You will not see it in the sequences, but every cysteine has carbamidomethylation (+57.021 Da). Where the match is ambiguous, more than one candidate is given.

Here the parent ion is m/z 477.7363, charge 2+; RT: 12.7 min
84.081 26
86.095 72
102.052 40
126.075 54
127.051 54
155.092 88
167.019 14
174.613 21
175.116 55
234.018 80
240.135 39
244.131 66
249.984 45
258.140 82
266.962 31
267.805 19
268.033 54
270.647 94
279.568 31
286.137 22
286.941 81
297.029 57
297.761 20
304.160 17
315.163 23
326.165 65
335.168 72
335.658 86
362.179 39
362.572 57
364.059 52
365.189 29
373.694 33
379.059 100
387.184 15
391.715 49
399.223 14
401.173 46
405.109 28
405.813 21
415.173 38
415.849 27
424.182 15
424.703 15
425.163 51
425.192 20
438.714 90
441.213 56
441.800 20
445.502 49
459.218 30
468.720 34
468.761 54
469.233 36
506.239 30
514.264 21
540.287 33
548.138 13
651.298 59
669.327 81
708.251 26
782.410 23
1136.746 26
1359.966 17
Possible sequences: unidentified

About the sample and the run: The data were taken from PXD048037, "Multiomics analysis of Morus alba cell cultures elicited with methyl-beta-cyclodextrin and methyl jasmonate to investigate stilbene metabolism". This one is from Morus alba. The sample: material: suspension culture cells; extract: total protein, phenol extraction, tryptic digest. The peptides come from proteins digested with trypsin. Instrument used: 6550 iFunnel Q-TOF LC/MS. Fragmentation used: CID.